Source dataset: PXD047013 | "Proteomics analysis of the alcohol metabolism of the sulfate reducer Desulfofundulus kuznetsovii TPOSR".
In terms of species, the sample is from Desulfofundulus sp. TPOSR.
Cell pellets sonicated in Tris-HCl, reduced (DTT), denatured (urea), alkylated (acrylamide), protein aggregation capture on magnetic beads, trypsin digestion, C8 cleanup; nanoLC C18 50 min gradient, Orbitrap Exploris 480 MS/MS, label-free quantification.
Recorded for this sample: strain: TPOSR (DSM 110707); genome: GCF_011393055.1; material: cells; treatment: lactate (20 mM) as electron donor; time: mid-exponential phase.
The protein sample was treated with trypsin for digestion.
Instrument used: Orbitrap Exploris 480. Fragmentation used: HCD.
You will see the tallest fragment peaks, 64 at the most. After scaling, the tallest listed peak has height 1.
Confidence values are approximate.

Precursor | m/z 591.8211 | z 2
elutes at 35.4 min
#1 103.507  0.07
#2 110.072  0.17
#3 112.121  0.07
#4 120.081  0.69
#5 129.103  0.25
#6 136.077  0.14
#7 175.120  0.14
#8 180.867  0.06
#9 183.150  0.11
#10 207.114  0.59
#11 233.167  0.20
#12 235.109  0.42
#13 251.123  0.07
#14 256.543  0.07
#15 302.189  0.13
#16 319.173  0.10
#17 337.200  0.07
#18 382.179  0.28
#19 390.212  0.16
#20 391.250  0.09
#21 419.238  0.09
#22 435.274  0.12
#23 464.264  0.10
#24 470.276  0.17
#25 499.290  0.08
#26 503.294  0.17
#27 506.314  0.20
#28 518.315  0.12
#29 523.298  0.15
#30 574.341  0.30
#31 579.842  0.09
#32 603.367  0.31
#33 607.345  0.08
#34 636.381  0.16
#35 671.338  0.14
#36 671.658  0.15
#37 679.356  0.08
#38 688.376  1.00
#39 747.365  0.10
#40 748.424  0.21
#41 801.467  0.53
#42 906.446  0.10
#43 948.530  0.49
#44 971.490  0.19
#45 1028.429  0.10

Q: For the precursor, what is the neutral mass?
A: Neutral mass: 1181.628 Da; formula: (m/z − 1.00728) × 2.

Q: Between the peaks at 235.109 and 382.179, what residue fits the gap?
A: Observed difference: 147.070. Matching residue: phenylalanine (F). Residue mass: 147.068.

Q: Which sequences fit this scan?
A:
#1 SFFINALAGSR (0.99)

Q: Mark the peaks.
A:
- 120.081: imm(F)
- 175.120: y1
- 207.114: a2
- 235.109: b2
- 319.173: y3
- 382.179: b3
- 390.212: y4
- 503.294: y5
- 574.341: y6
- 688.376: y7
- 801.467: y8
- 948.530: y9